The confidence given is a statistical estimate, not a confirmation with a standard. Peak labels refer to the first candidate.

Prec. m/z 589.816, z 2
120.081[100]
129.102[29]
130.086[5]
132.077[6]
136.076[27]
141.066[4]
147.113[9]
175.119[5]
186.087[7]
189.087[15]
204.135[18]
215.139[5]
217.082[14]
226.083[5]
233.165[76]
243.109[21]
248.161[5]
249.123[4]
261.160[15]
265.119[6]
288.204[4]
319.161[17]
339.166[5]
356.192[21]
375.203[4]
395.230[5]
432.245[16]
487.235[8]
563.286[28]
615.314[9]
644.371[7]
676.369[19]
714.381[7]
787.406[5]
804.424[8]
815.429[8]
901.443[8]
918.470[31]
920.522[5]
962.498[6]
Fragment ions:
| m/z | ion |
|---|---|
| 147.113 | y1 |
| 204.135 | y2 |
| 319.161 | y3 |
| 432.245 | y4 |
| 563.286 | y5 |
| 676.369 | y6 |
| 804.424 | y7 |
| 918.470 | y8 |
| 261.160 | b2 |
| 375.203 | b3 |
| 129.102 | y1-18 |
| 130.086 | y1-17 |
| 787.406 | y7-17 |
| 901.443 | y8-17 |
| 233.165 | a2 |
| 243.109 | int(NQ) |
| 356.192 | int(INQ) |
| 487.235 | int(NQIM) |
| 120.081 | imm(F) |
Possible identities:
1. FINQIMLDGK, 99%
Modifications: none
Molecular formula: C53H87N13O15S
Explained intensity: 73%
Bonds covered: 8 of 9
Protein match: Small ribosomal subunit protein uS7 (rpsG, A0A857DEE8)
Species: Dehalobacter restrictus

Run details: Protein digestion was performed with trypsin. The measurements used Orbitrap Exploris 480 as the mass spectrometer and HCD for fragmentation.